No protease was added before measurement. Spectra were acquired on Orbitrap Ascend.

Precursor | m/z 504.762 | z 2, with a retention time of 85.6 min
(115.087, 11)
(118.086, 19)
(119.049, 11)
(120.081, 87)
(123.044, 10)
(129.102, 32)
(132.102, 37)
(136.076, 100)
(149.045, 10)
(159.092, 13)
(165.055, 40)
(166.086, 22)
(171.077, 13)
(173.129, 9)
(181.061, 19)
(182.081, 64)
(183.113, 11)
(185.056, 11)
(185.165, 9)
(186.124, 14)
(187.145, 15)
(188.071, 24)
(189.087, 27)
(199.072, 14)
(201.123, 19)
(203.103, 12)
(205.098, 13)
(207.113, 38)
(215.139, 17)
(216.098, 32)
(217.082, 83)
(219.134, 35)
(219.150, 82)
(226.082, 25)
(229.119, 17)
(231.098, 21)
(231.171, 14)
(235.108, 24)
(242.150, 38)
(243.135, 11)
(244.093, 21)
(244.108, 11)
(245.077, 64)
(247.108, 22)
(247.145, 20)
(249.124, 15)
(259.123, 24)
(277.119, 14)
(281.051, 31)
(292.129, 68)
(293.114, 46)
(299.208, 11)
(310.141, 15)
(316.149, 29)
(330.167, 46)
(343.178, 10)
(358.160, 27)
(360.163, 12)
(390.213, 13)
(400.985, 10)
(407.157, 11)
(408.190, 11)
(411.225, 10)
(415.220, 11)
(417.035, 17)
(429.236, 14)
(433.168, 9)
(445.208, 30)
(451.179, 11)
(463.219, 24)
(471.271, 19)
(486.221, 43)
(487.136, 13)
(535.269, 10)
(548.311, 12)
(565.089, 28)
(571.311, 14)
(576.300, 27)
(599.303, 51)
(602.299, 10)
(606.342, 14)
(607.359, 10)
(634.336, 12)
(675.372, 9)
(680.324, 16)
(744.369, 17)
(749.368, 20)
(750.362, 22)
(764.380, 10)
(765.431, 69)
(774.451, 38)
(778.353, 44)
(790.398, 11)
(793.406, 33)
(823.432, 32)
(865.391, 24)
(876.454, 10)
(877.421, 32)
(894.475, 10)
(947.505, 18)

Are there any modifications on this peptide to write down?
Nope.

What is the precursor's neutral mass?
Take the m/z, subtract 1.00728, multiply what remains by 2, and you get 1007.509 Da.

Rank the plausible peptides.
NEYKGWVL 99%

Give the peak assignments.
ion	m/z
y1	132.10
y2	231.17
y6	765.43
y7	894.48
b2	244.09
b3	407.16
b6	778.35
b7	877.42
y7-H2O	876.45
b2-H2O	226.08
b4-H2O(2+)	259.12
a2	216.10
a6	750.36
immonium Y	136.08
immonium W	159.09

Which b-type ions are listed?
b2, b3, b6 and b7.

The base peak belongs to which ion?
m/z 136.076: immonium Y, the immonium ion of tyrosine.